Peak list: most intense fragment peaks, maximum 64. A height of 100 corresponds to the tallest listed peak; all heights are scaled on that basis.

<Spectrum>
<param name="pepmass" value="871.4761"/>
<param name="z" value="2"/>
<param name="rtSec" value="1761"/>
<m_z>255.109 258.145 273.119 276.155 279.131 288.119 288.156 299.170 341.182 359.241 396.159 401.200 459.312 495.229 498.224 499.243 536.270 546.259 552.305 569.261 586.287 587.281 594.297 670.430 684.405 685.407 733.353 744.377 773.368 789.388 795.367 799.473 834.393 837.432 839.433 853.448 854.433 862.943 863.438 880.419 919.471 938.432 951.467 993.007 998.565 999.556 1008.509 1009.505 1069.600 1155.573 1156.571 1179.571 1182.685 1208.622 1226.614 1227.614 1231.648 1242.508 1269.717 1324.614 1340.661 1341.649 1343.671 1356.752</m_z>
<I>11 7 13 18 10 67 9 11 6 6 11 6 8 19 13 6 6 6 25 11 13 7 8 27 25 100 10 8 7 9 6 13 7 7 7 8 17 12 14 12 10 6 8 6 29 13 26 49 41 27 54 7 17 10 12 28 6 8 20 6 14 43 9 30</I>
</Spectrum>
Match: GQSLSSLAQAEPLTLAR, probability 0.99
Theoretical neutral mass: 1740.9370 Da
Bond coverage: 9 of 16
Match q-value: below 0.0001
Order taken from the database: G1-S3, Q9-A10, P12-T14, L15-R17
Peak identities: b3-H2O = 255.109; b3 = 273.119; internal SLS = 288.156; y3 = 359.241; y6 = 670.430; y7 = 799.473; b9-H2O = 854.433; y9 = 998.565; y10 = 1069.600; y11 = 1182.685; y12 = 1269.717; y13 = 1356.752
Apparently also in the isolation window: SEALNAFGNDAVYIEK, charge 2, m/z 870.92; its peaks: y2 = 276.155; b3 = 288.119; y4 = 552.305; b6 = 586.287; b7 = 733.353; y7 = 837.432; y10 = 1155.573; y11 = 1226.614

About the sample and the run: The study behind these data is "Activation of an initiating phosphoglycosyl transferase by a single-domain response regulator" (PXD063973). Sample organism: Myxococcus xanthus DK 1622. Sample conditions: strain: DK1622 background; material: cells. enzyme=trypsin. The mass spectrometer used was Orbitrap Exploris 480, with HCD as the fragmentation method.